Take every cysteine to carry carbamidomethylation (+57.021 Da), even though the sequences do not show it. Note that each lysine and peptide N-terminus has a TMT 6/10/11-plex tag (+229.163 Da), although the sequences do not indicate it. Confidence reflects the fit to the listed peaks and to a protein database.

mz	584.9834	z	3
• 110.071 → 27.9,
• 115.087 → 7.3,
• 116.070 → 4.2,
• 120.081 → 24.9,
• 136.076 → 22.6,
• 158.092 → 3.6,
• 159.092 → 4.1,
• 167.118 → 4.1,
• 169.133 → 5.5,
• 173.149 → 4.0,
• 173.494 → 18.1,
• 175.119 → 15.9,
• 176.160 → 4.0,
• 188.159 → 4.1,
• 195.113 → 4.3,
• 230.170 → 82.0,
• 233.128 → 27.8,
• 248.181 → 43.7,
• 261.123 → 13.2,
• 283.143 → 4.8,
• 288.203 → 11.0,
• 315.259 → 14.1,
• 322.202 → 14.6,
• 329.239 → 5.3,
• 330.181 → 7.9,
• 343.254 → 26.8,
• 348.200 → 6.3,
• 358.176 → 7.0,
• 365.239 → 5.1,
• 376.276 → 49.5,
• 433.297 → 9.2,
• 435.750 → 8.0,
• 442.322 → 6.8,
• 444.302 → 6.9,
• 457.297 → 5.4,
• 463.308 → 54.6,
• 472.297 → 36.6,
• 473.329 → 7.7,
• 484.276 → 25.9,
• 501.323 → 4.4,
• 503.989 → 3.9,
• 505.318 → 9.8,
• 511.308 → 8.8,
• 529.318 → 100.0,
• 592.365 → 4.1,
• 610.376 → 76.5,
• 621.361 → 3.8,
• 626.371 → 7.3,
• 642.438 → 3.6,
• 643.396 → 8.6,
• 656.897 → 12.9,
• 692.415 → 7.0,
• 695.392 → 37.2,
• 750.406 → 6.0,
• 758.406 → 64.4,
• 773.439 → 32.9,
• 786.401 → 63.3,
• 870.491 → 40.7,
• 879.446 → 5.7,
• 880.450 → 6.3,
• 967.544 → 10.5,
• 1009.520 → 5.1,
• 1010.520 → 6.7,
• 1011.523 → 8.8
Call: LEGPCPPYFSK
Reliability: 0.99
Lower-ranked matches: none found
Explained intensity: 70% | Bond coverage: 10 of 10 | Neutral mass: 1751.928 Da | Order taken from the database: none
Fragment matches: b3 529.318, whole tag 230.170, y3 610.376, a5 758.406, b5 786.401, y2 463.308, y1 376.276, y5 870.491, b2 472.297, y4 773.439, internal-PY-CO 233.128, b1 343.254, y6 2+ 484.276, Imm-F 120.081, Imm-Y 136.076, a1 315.259, internal-PY 261.123, y6 967.544, b3-H2O 511.308, y5 2+ 435.750, b4 626.371, internal-PPY 358.176, a2 444.302, a3 501.323, internal-PP 195.113, y3-H2O 592.365, internal-PP-CO 167.118

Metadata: Species: Sus scrofa domesticus. Conditions of this sample: strain: Large White; material: myocardial tissue. Digestion: trypsin. Fragment spectra were generated by HCD and measured on Orbitrap Fusion.